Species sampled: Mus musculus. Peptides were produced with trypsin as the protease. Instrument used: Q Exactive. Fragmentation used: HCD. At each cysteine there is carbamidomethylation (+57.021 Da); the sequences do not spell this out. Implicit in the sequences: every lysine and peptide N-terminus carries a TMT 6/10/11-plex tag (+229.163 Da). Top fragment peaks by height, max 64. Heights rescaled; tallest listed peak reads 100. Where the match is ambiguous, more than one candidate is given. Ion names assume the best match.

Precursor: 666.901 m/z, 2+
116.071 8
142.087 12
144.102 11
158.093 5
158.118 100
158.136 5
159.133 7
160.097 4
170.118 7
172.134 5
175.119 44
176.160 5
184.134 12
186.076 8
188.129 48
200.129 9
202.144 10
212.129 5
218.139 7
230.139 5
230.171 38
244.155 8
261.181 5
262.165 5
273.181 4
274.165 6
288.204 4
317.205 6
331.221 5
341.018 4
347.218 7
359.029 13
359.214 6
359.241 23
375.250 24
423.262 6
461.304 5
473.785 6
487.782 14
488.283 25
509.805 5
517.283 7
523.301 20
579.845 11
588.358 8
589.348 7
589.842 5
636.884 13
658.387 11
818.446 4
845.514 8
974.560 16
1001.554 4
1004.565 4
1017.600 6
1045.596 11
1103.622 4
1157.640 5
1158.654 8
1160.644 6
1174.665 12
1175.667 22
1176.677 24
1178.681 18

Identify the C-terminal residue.
Arginine, symbol R.

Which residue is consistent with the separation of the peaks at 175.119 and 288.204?
The spacing of 113.085 matches leucine or isoleucine (L/I), whose residue mass is 113.084.

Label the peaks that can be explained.
- 175.119: y1 +R
- 288.204: y2 +I
- 359.241: y3 +A
- 488.283: y4 +E
- 359.214: b1 +E
- 845.514: b3 +KE
- 974.560: b4 +E
- 487.782: b4++
- 1045.596: b5 +A
- 523.301: b5++
- 579.845: b6++ +I
- 158.093: y1-NH3
- 331.221: a1
- 1017.600: a5
- 658.387: precursor-NH3++
- 230.171: intact tag

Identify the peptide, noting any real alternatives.
EKEEAIR
Certainty: 90%

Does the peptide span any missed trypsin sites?
1, located after K2.

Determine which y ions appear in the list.
y1, y2, y3 and y4.